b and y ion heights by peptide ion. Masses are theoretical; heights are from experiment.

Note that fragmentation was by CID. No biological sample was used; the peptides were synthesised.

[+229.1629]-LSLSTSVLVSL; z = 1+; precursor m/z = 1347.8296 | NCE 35
mz=1129.703 | I=100 | annotation=b9
mz=1030.635 | I=63 | annotation=b8
mz=1216.735 | I=43 | annotation=b10
mz=917.551 | I=31 | annotation=b7
mz=818.482 | I=16 | annotation=b6
mz=731.450 | I=8 | annotation=b5
mz=630.402 | I=6 | annotation=b4
mz=543.370 | I=5 | annotation=b3
mz=1005.583 | I=3 | annotation=y10
mz=430.286 | I=2 | annotation=b2
mz=918.551 | I=2 | annotation=y9

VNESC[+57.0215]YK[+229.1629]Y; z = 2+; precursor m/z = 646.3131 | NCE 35
mz=555.776 | I=100 | annotation=b7++
mz=539.339 | I=47 | annotation=y2
mz=702.402 | I=38 | annotation=y3
mz=949.465 | I=37 | annotation=y5
mz=862.433 | I=31 | annotation=y4
mz=1078.508 | I=16 | annotation=y6
mz=343.161 | I=13 | annotation=b3
mz=590.224 | I=11 | annotation=b5
mz=596.779 | I=11 | annotation=y7++
mz=753.287 | I=9 | annotation=b6
mz=214.119 | I=8 | annotation=b2
mz=430.193 | I=8 | annotation=b4
mz=431.720 | I=4 | annotation=y4++
mz=475.236 | I=4 | annotation=y5++

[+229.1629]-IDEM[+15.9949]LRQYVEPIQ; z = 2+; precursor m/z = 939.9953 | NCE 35
mz=866.961 | I=100 | annotation=b12++
mz=761.892 | I=54 | annotation=b10++
mz=458.281 | I=19 | annotation=b2
mz=876.446 | I=18 | annotation=y7
mz=1522.777 | I=16 | annotation=b10
mz=357.213 | I=12 | annotation=y3
mz=810.419 | I=12 | annotation=b11++
mz=697.371 | I=10 | annotation=b9++
mz=1393.735 | I=9 | annotation=b9
mz=1421.709 | I=8 | annotation=y11
mz=587.324 | I=6 | annotation=b3
mz=748.388 | I=5 | annotation=y6
mz=1145.631 | I=4 | annotation=y9
mz=486.256 | I=3 | annotation=y4
mz=646.837 | I=3 | annotation=y10++
mz=647.837 | I=3 | annotation=b8++
mz=734.359 | I=3 | annotation=b4
mz=1003.544 | I=3 | annotation=b6
mz=1032.547 | I=3 | annotation=y8
mz=1292.667 | I=3 | annotation=y10
mz=1536.736 | I=3 | annotation=y12
mz=343.254 | I=2 | annotation=b1
mz=585.324 | I=2 | annotation=y5
mz=847.443 | I=2 | annotation=b5
mz=1294.666 | I=2 | annotation=b8
mz=1131.603 | I=1 | annotation=b7

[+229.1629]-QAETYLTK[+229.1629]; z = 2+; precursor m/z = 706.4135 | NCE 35
mz=1054.598 | I=100 | annotation=y7
mz=854.518 | I=88 | annotation=y5
mz=558.308 | I=85 | annotation=b3
mz=477.323 | I=64 | annotation=y2
mz=376.276 | I=63 | annotation=y1
mz=358.229 | I=59 | annotation=b1
mz=659.356 | I=59 | annotation=b4
mz=590.407 | I=58 | annotation=y3
mz=822.419 | I=53 | annotation=b5
mz=935.504 | I=52 | annotation=b6
mz=753.471 | I=49 | annotation=y4
mz=983.561 | I=44 | annotation=y6
mz=1036.551 | I=41 | annotation=b7
mz=429.266 | I=35 | annotation=b2
mz=377.239 | I=11 | annotation=y4++
mz=492.284 | I=1 | annotation=y6++

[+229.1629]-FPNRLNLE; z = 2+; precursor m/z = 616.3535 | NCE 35
mz=855.468 | I=100 | annotation=y7
mz=377.239 | I=47 | annotation=b1
mz=486.285 | I=23 | annotation=b6++
mz=542.827 | I=22 | annotation=b7++
mz=372.721 | I=15 | annotation=b4++
mz=857.519 | I=12 | annotation=b5
mz=588.334 | I=9 | annotation=b3
mz=261.145 | I=4 | annotation=y2
mz=429.263 | I=3 | annotation=b5++
mz=971.562 | I=3 | annotation=b6
mz=474.291 | I=2 | annotation=b2
mz=644.373 | I=2 | annotation=y5
mz=744.435 | I=2 | annotation=b4
mz=758.416 | I=2 | annotation=y6
mz=428.238 | I=1 | annotation=y7++

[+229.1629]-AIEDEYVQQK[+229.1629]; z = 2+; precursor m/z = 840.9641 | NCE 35
mz=658.361 | I=100 | annotation=b4
mz=1023.567 | I=76 | annotation=y6
mz=950.467 | I=39 | annotation=b6
mz=787.404 | I=38 | annotation=b5
mz=1049.535 | I=38 | annotation=b7
mz=632.393 | I=36 | annotation=y3
mz=894.525 | I=32 | annotation=y5
mz=1138.594 | I=29 | annotation=y7
mz=731.461 | I=27 | annotation=y4
mz=1267.637 | I=26 | annotation=y8
mz=543.334 | I=23 | annotation=b3
mz=376.276 | I=22 | annotation=y1
mz=504.334 | I=22 | annotation=y2
mz=414.291 | I=21 | annotation=b2
mz=1177.594 | I=21 | annotation=b8
mz=301.207 | I=20 | annotation=b1
mz=1380.721 | I=19 | annotation=y9
mz=1305.652 | I=14 | annotation=b9

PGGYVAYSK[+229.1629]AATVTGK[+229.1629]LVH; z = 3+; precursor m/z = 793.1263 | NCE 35
mz=1111.651 | I=100 | annotation=b18++
mz=952.572 | I=59 | annotation=y14++
mz=747.911 | I=37 | annotation=b13++
mz=708.335 | I=36 | annotation=b7
mz=917.054 | I=34 | annotation=y13++
mz=1062.117 | I=33 | annotation=b17++
mz=1002.106 | I=25 | annotation=y15++
mz=1083.672 | I=24 | annotation=y8
mz=835.522 | I=23 | annotation=y12++
mz=883.556 | I=19 | annotation=y6
mz=1005.575 | I=19 | annotation=b16++
mz=782.509 | I=17 | annotation=y5
mz=647.853 | I=15 | annotation=b11++
mz=725.487 | I=13 | annotation=y4
mz=982.625 | I=12 | annotation=y7
mz=375.166 | I=11 | annotation=b4
mz=545.272 | I=11 | annotation=b6
mz=474.235 | I=10 | annotation=b5
mz=612.335 | I=10 | annotation=b10++
mz=576.816 | I=8 | annotation=b9++
mz=698.377 | I=8 | annotation=b12++
mz=442.282 | I=7 | annotation=y6++
mz=1225.747 | I=7 | annotation=y10
mz=826.946 | I=6 | annotation=b15++
mz=1154.709 | I=6 | annotation=y9
mz=391.758 | I=3 | annotation=y5++
mz=491.816 | I=3 | annotation=y7++
mz=542.340 | I=3 | annotation=y8++
mz=613.377 | I=3 | annotation=y10++
mz=1140.659 | I=3 | annotation=y18++
mz=255.145 | I=2 | annotation=y2
mz=577.858 | I=2 | annotation=y9++
mz=798.435 | I=2 | annotation=b14++
mz=1152.625 | I=2 | annotation=b9
mz=1294.699 | I=2 | annotation=b11
mz=1494.815 | I=2 | annotation=b13
mz=1595.863 | I=2 | annotation=b14
mz=1395.747 | I=1 | annotation=b12

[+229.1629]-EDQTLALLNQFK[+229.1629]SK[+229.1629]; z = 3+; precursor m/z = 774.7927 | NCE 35
mz=925.069 | I=100 | annotation=y12++
mz=474.240 | I=82 | annotation=b2
mz=887.467 | I=53 | annotation=b6
mz=930.535 | I=51 | annotation=b12++
mz=982.583 | I=49 | annotation=y13++
mz=753.974 | I=46 | annotation=y9++
mz=1000.551 | I=42 | annotation=b7
mz=661.913 | I=38 | annotation=y7++
mz=605.371 | I=37 | annotation=y6++
mz=974.051 | I=33 | annotation=b13++
mz=967.634 | I=30 | annotation=y4
mz=718.456 | I=29 | annotation=y8++
mz=820.566 | I=28 | annotation=y3
mz=1209.736 | I=28 | annotation=y6
mz=463.308 | I=27 | annotation=y2
mz=810.516 | I=26 | annotation=y10++
mz=816.430 | I=25 | annotation=b5
mz=861.040 | I=25 | annotation=y11++
mz=703.346 | I=23 | annotation=b4
mz=1113.635 | I=18 | annotation=b8
mz=376.276 | I=14 | annotation=y1
mz=548.350 | I=14 | annotation=y5++
mz=602.298 | I=14 | annotation=b3
mz=359.213 | I=13 | annotation=b1
mz=1322.820 | I=13 | annotation=y7
mz=1095.693 | I=12 | annotation=y5
mz=1227.678 | I=12 | annotation=b9
mz=484.321 | I=11 | annotation=y4++
mz=410.786 | I=7 | annotation=y3++
mz=1355.737 | I=5 | annotation=b10
mz=1435.904 | I=5 | annotation=y8
mz=1506.941 | I=5 | annotation=y9
mz=1502.805 | I=2 | annotation=b11
mz=1620.025 | I=1 | annotation=y10

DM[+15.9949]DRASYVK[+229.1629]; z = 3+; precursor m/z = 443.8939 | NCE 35
mz=376.276 | I=100 | annotation=y1
mz=428.169 | I=65 | annotation=b7++
mz=477.703 | I=47 | annotation=b8++
mz=475.344 | I=40 | annotation=y2
mz=855.330 | I=19 | annotation=b7
mz=238.176 | I=14 | annotation=y2++
mz=534.198 | I=13 | annotation=b4
mz=319.707 | I=9 | annotation=y3++
mz=346.637 | I=9 | annotation=b6++
mz=692.267 | I=7 | annotation=b6
mz=263.070 | I=5 | annotation=b2
mz=378.097 | I=5 | annotation=b3
mz=363.223 | I=4 | annotation=y4++
mz=398.742 | I=4 | annotation=y5++
mz=638.407 | I=4 | annotation=y3
mz=476.793 | I=3 | annotation=y6++
mz=605.235 | I=3 | annotation=b5
mz=303.121 | I=2 | annotation=b5++
mz=607.824 | I=1 | annotation=y8++